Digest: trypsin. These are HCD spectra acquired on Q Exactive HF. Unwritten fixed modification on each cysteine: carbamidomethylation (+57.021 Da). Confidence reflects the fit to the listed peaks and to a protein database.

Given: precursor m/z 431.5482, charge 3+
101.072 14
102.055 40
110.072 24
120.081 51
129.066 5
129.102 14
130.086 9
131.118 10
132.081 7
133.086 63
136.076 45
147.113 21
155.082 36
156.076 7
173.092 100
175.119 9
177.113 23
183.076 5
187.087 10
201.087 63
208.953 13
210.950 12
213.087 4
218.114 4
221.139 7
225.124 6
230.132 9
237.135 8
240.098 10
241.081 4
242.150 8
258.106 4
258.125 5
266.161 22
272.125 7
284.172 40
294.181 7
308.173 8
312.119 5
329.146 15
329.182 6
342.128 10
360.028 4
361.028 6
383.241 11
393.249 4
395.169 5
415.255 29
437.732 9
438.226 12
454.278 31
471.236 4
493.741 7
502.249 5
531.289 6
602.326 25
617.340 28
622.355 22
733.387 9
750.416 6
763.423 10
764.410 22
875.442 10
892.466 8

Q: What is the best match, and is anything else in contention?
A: {"AEAEQFYAVHK": 0.99}

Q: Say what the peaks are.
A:
- 147.113: y1
- 284.172: y2
- 383.241: y3
- 454.278: y4
- 617.340: y5
- 764.410: y6
- 892.466: y7
- 201.087: b2
- 272.125: b3
- 129.102: y1-H2O
- 130.086: y1-NH3
- 266.161: y2-H2O
- 875.442: y7-NH3
- 438.226: y7-NH3 2+
- 502.249: y8-H2O 2+
- 183.076: b2-H2O
- 173.092: a2
- 237.135: VH internal
- 240.098: EQ-H2O internal
- 258.106: EQ internal
- 308.173: AVH internal
- 329.146: AEQ internal
- 471.236: YAVH internal
- 101.072: imm(Q)
- 102.055: imm(E)
- 110.072: imm(H)
- 120.081: imm(F)
- 136.076: imm(Y)